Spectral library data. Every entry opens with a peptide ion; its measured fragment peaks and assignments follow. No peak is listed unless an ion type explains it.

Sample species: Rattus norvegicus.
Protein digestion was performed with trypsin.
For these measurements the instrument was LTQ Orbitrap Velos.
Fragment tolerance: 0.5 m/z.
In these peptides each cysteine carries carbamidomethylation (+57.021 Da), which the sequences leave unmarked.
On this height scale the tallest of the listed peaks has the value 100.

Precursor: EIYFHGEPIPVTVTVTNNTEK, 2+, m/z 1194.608
605.24/6.0 <y5>
662.30/7.2 <a5>
672.32/6.4 <b5-18>
690.31/20.1 <b5>
691.36/7.3 <b5 isotope>
706.33/23.6 <y6>
707.42/7.3 <y6 isotope>
747.34/8.3 <b6>
805.38/8.5 <y7>
848.38/5.8 <a7>
858.39/26.9 <b7-18>
859.34/14.0 <b7-18 isotope>
876.34/58.3 <b7>
877.36/24.3 <b7 isotope>
906.46/28.9 <y8>
907.42/15.2 <y8 isotope>
918.69/27.9 <y17(2+)>
992.27/11.0 <y18(2+)>
1005.61/9.0 <y9>
1068.55/34.1 <b9-18>
1069.52/15.7 <b9-18 isotope>
1073.85/20.0 <y19(2+)>
1086.52/58.0 <b9>
1087.54/30.5 <b9 isotope>
1106.58/26.4 <y10>
1107.58/15.6 <y10 isotope>
1130.39/10.6 <y20(2+)>
1264.57/7.4 <b11-18>
1282.55/16.7 <b11>
1283.66/12.5 <b11 isotope>
1285.56/13.0 <y12-17>
1302.58/84.6 <y12>
1303.60/53.9 <y12 isotope>
1482.46/17.8 <b13>
1483.53/12.5 <b13 isotope>
1495.55/7.9 <y14-17>
1512.48/100.0 <y14>
1513.46/74.0 <y14 isotope>
How sure: 99%

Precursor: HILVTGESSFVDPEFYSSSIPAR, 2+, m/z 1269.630
463.34/3.0 <b4>
543.40/1.6 <y5>
564.39/1.7 <b5>
630.39/1.4 <y6>
717.45/4.4 <y7>
718.42/1.1 <y7 isotope>
750.47/4.9 <b7>
837.51/3.5 <b8>
880.58/5.5 <y8>
881.56/1.7 <y8 isotope>
906.51/3.0 <b9-18>
924.45/3.6 <b9>
1027.62/7.6 <y9>
1028.60/3.3 <y9 isotope>
1053.61/7.5 <b10-18>
1054.58/2.9 <b10-18 isotope>
1071.62/7.6 <b10>
1072.54/3.7 <b10 isotope>
1170.69/28.7 <b11>
1171.71/9.9 <b11 isotope>
1235.62/2.7 <y11-18>
1253.66/100.0 <y11>
1254.69/47.0 <y11 isotope>
1285.67/29.5 <b12>
1286.76/18.7 <b12 isotope>
1368.62/29.8 <y12>
1369.61/17.7 <y12 isotope>
1467.62/13.9 <y13>
1468.71/7.0 <y13 isotope>
1511.58/3.6 <b14>
1512.61/1.5 <b14 isotope>
How sure: 99%